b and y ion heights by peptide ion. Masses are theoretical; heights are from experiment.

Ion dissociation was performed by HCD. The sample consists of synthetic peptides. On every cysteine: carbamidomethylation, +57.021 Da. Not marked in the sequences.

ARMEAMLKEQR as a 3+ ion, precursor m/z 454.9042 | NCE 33
  175.1190 264 "y1"
  228.1455 52 "b2"
  244.6179 20 "b4++"
  280.1365 26 "b5++"
  280.6612 200 "y4++"
  303.1775 579 "y2"
  337.2032 112 "y5++"
  359.1860 30 "b3"
  402.7234 34 "y6++"
  432.2201 886 "y3"
  438.2420 55 "y7++"
  488.2286 418 "b4"
  530.7675 57 "b9++"
  559.2657 963 "b5"
  560.3151 1000 "y4"
  568.2836 58 "y9++"
  673.3992 505 "y5"
  690.3062 936 "b6"
  803.3903 246 "b7"
  875.4767 21 "y7"
  931.4852 29 "b8"

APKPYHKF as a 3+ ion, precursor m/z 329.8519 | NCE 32
  166.0863 239 "y1"
  169.0972 93 "b2"
  216.1237 60 "y3++"
  294.1812 695 "y2"
  346.1818 308 "y5++"
  410.2292 109 "y6++"
  431.2401 1000 "y3"
  594.3035 292 "y4"
  691.3562 921 "y5"
  819.4512 135 "y6"

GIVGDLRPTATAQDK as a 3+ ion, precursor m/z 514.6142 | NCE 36
  147.1128 524 "y1"
  171.1128 430 "b2"
  262.1397 388 "y2"
  390.1983 154 "y3"
  461.2354 115 "y4"
  494.2645 61 "y9++"
  541.3036 79 "b11++"
  550.8066 1000 "y10++"
  562.2831 44 "y5"
  608.3200 66 "y11++"
  636.8307 554 "y12++"
  686.3650 457 "y13++"
  711.4148 142 "b7"
  831.4207 201 "y8"

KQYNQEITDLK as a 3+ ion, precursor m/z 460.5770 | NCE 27
  147.1128 171 "y1"
  238.6394 26 "y4++"
  257.1608 82 "b2"
  260.1969 671 "y2"
  267.6372 126 "b4++"
  295.1814 45 "y5++"
  331.6665 109 "b5++"
  375.2238 181 "y3"
  396.1878 67 "b6++"
  420.2242 176 "b3"
  423.7320 11 "y7++"
  476.2715 1000 "y4"
  480.7535 5 "y8++"
  503.2536 13 "b8++"
  534.2671 131 "b4"
  562.2852 5 "y9++"
  589.3555 980 "y5"
  617.3091 11 "b10++"
  662.3256 243 "b5"
  718.3981 312 "y6"
  791.3682 229 "b6"
  846.4567 15 "y7"
  904.4523 9 "b7"
  1120.5270 5 "b9"

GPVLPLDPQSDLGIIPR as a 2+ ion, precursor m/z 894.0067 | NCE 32
  155.0815 275 "b2"
  175.1190 77 "y1"
  254.1499 814 "b3"
  272.1717 149 "y2"
  367.2340 191 "b4"
  385.2558 108 "y3"
  464.2867 36 "b5"
  498.3398 18 "y4"
  548.3115 118 "y10++"
  555.3613 67 "y5"
  577.3708 39 "b6"
  605.8250 34 "y11++"
  668.4454 190 "y6"
  692.3978 38 "b7"
  710.8934 366 "y13++"
  767.4354 124 "y14++"
  783.4723 27 "y7"
  870.5043 62 "y8"
  998.5629 27 "y9"
  1095.6157 1000 "y10"
  1210.6426 163 "y11"
  1323.7267 70 "y12"
  1420.7794 847 "y13"
  1533.8635 36 "y14"

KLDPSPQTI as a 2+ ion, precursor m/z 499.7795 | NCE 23
  132.1019 296 "y1"
  233.1496 785 "y2"
  242.1863 74 "b2"
  319.6790 13 "b6++"
  357.2133 315 "b3"
  361.2082 17 "y3"
  383.7083 173 "b7++"
  434.2322 577 "b8++"
  454.2660 25 "b4"
  458.2609 225 "y4"
  541.2980 451 "b5"
  545.2930 26 "y5"
  638.3508 47 "b6"
  642.3457 169 "y6"
  757.3727 47 "y7"
  766.4094 1000 "b7"
  867.4570 447 "b8"

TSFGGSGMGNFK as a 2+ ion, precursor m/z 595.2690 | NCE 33
  147.1128 470 "y1"
  189.0870 254 "b2"
  294.1812 114 "y2"
  408.2242 74 "y3"
  465.2456 195 "y4"
  596.2861 68 "y5"
  653.3076 196 "y6"
  740.3396 162 "y7"
  797.3610 372 "y8"
  854.3825 1000 "y9"
  1001.4509 357 "y10"

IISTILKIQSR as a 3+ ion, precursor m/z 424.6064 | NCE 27
  175.1190 17 "y1"
  227.1754 105 "b2"
  252.1505 3 "y4++"
  262.1510 16 "y2"
  314.2074 7 "b3"
  316.1979 32 "y5++"
  372.7400 69 "y6++"
  390.2096 57 "y3"
  415.2551 36 "b4"
  429.2820 102 "y7++"
  479.8058 95 "y8++"
  503.2936 181 "y4"
  523.3218 1000 "y9++"
  579.8639 273 "y10++"
  631.3886 205 "y5"
  744.4727 174 "y6"
  769.5182 3 "b7"
  857.5567 42 "y7"
  958.6044 8 "y8"
  1045.6365 4 "y9"

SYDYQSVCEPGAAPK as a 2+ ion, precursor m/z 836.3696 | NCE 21
  244.1656 545 "y2"
  251.1026 154 "b2"
  315.2027 347 "y3"
  366.1296 389 "b3"
  529.1929 197 "b4"
  540.3140 536 "y6"
  572.2768 111 "y11++"
  653.8085 168 "y12++"
  657.2515 316 "b5"
  669.3566 197 "y7"
  711.3219 83 "y13++"
  744.2835 62 "b6"
  829.3873 926 "y8"
  843.3519 197 "b7"
  928.4557 314 "y9"
  1003.3826 51 "b8"
  1015.4877 1000 "y10"
  1132.4252 160 "b9"
  1143.5463 328 "y11"
  1306.6096 106 "y12"
  1357.5365 146 "b12"
  1421.6366 72 "y13"
  1428.5736 253 "b13"